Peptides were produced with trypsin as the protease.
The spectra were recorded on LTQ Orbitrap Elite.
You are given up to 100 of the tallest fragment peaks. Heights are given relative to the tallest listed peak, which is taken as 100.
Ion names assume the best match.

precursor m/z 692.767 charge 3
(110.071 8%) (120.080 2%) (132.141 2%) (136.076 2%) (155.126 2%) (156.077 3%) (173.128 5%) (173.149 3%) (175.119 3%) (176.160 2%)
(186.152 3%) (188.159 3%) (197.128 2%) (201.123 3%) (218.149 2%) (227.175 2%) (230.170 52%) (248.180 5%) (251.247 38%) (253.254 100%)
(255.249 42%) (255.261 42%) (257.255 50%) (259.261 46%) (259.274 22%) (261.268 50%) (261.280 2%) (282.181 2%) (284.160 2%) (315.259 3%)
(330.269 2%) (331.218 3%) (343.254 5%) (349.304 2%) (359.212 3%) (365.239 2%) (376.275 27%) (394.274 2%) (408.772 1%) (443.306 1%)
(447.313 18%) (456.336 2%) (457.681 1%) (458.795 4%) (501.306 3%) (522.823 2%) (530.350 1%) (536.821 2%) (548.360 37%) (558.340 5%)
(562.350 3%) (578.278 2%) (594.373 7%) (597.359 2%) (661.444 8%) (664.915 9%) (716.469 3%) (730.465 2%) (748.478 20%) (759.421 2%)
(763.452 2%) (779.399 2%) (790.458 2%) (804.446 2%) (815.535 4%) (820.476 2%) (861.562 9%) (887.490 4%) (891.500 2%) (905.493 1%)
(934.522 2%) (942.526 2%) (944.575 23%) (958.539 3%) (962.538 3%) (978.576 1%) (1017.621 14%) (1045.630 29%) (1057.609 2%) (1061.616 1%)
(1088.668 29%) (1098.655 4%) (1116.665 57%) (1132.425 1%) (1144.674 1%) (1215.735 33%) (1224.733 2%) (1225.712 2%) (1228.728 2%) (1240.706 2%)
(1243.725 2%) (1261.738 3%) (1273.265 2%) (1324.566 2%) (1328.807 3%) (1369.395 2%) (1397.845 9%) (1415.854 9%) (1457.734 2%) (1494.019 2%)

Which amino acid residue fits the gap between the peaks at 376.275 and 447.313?
The residue matching the gap of 71.038 is alanine (A), residue mass 71.037.

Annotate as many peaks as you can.
230.170 cleaved tag, 331.218 a1, 359.212 b1, 376.275 y1, 447.313 y2, 530.350 y3-H2O, 548.360 y3, 558.340 y9-NH3²⁺, 661.444 y4, 664.915 b8²⁺, 716.469 b2, 730.465 y5-H2O, 748.478 y5, 815.535 b3, 861.562 y6, 944.575 b4, 1045.630 b5, 1088.668 a6, 1098.655 b6-H2O, 1116.665 b6, 1215.735 b7, 1328.807 b8, 1397.845 b9-H2O, 1415.854 b9

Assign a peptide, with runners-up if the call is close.
(tmt)-EK(tmt)VETAVLSITAK(tmt) [almost certain, 99%]

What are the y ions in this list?
y1, y2, y3, y4, y5 and y6.

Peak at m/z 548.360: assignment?
m/z 548.360 is identified as y3, representing the last 3 residues (TAK), charge 1+.

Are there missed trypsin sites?
1: after K2.